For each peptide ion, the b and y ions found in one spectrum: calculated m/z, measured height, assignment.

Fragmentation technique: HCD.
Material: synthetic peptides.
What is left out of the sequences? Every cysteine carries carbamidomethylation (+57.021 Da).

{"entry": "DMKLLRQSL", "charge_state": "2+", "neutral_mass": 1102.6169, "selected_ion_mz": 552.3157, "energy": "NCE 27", "moz": [132.102, 219.134, 247.075, 347.193, 375.170, 379.223, 429.282, 443.252, 486.768, 488.254, 494.802, 503.294, 601.338, 616.378, 729.462, 757.439, 857.557, 885.497, 972.530], "I": [3, 5, 7, 3, 8, 1, 69, 7, 17, 23, 94, 26, 6, 66, 100, 6, 30, 4, 2], "ion": ["y1", "y2", "b2", "y3", "b3", "b6++", "y7++", "b7++", "b8++", "b4", "y8++", "y4", "b5", "y5", "y6", "b6", "y7", "b7", "b8"]}

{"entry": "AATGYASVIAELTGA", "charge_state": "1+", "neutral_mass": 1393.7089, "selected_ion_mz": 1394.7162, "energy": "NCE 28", "moz": [464.214, 535.251, 622.283, 674.372, 721.352, 834.436, 905.473, 1034.515, 1147.599, 1248.647], "I": [36, 52, 40, 27, 76, 100, 67, 89, 39, 26], "ion": ["b5", "b6", "b7", "y7", "b8", "b9", "b10", "b11", "b12", "b13"]}

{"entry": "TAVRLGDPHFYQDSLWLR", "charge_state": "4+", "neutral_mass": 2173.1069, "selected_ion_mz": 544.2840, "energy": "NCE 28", "moz": [173.092, 175.119, 237.645, 271.176, 288.203, 294.187, 357.201, 365.530, 419.884, 428.262, 462.570, 474.282, 500.913, 529.923, 547.791, 587.366, 629.322, 668.015, 674.398, 682.841, 693.352, 713.394, 731.367, 750.865, 794.381, 810.447, 850.923, 917.484, 947.506, 1080.547, 1094.574, 1227.616], "I": [6, 9, 7, 2, 20, 4, 1, 1, 1, 1, 3, 100, 5, 1, 10, 28, 10, 2, 9, 1, 9, 63, 8, 27, 25, 1, 2, 1, 2, 1, 2, 1], "ion": ["b2", "y1", "y3++", "b5++", "y2", "y4++", "b7++", "b10+++", "b11+++", "b4", "b12+++", "y3", "b13+++", "b14+++", "b10++", "y4", "b11++", "y16+++", "y5", "y10++", "b12++", "b7", "y11++", "b13++", "b14++", "b8", "b15++", "y7", "b9", "y8", "b10", "y9"]}

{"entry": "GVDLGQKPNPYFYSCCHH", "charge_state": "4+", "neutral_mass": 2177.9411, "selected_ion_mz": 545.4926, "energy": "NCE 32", "moz": [156.077, 157.097, 272.124, 293.136, 307.102, 350.618, 385.208, 424.164, 432.150, 453.166, 505.684, 587.216, 598.921, 613.197, 635.742, 675.298, 700.229, 741.290, 805.337, 863.292, 869.367, 897.877, 909.479, 1010.361, 1173.424, 1270.477, 1481.573], "I": [28, 82, 77, 13, 5, 17, 3, 7, 26, 15, 16, 5, 12, 30, 20, 3, 100, 14, 13, 99, 4, 34, 4, 100, 10, 8, 9], "ion": ["y1", "b2", "b3", "y2", "y4++", "y5++", "b4", "y9+++", "y6++", "y3", "y7++", "y8++", "y14+++", "y4", "y9++", "b17+++", "y5", "y11++", "y12++", "y6", "y13++", "y14++", "b9", "y7", "y8", "y9", "y11"]}

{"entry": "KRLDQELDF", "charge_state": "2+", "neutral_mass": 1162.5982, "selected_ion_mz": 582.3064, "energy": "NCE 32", "moz": [166.086, 257.161, 281.113, 285.203, 321.190, 385.711, 394.197, 398.287, 442.253, 499.767, 513.314, 641.373, 770.416, 883.500, 998.527, 1035.510], "I": [57, 3, 62, 6, 6, 42, 3, 3, 32, 99, 50, 25, 100, 57, 60, 3], "ion": ["y1", "b4++", "y2", "b2", "b5++", "b6++", "y3", "b3", "b7++", "b8++", "b4", "b5", "b6", "b7", "b8", "y8"]}

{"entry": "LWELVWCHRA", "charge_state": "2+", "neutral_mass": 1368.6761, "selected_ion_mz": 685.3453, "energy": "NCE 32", "moz": [246.156, 300.171, 365.166, 383.215, 414.700, 429.213, 471.242, 535.764, 542.297, 543.246, 628.803, 641.366, 729.325, 828.393, 941.477, 1070.520, 1256.599], "I": [9, 69, 5, 16, 4, 59, 7, 8, 11, 33, 13, 3, 100, 65, 57, 88, 5], "ion": ["y2", "b2", "y5++", "y3", "y6++", "b3", "y7++", "y8++", "b4", "y4", "y9++", "b5", "y5", "y6", "y7", "y8", "y9"]}

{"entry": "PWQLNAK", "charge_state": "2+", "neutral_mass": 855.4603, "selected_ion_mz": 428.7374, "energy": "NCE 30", "moz": [147.113, 218.150, 284.139, 332.193, 380.211, 412.198, 445.277, 525.282, 573.336, 639.325, 710.362, 759.415], "I": [27, 13, 35, 26, 2, 18, 35, 5, 57, 4, 4, 100], "ion": ["y1", "y2", "b2", "y3", "y6++", "b3", "y4", "b4", "y5", "b5", "b6", "y6"]}

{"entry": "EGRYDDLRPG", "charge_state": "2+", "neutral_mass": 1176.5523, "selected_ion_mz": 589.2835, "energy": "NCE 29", "moz": [173.092, 442.277, 503.241, 524.762, 551.767, 557.304, 621.263, 736.290, 835.394], "I": [15, 100, 44, 25, 4, 12, 12, 88, 4], "ion": ["y2", "y4", "b8++", "y9++", "b9++", "y5", "b5", "b6", "y7"]}

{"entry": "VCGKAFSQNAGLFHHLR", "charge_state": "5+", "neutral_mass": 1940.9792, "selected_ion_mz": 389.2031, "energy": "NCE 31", "moz": [175.119, 213.135, 260.106, 281.664, 288.203, 355.198, 375.684, 398.216, 411.740, 425.262, 439.713, 440.251, 475.770, 496.735, 516.260, 532.253, 562.321, 663.328, 709.389, 878.419], "I": [37, 8, 21, 70, 27, 66, 7, 4, 19, 100, 8, 76, 11, 8, 8, 4, 54, 8, 37, 6], "ion": ["y1", "y3++", "b2", "y4++", "y2", "y5++", "b7++", "y10+++", "y6++", "y3", "b8++", "y7++", "y8++", "b9++", "b5", "b10++", "y4", "b6", "y5", "b8"]}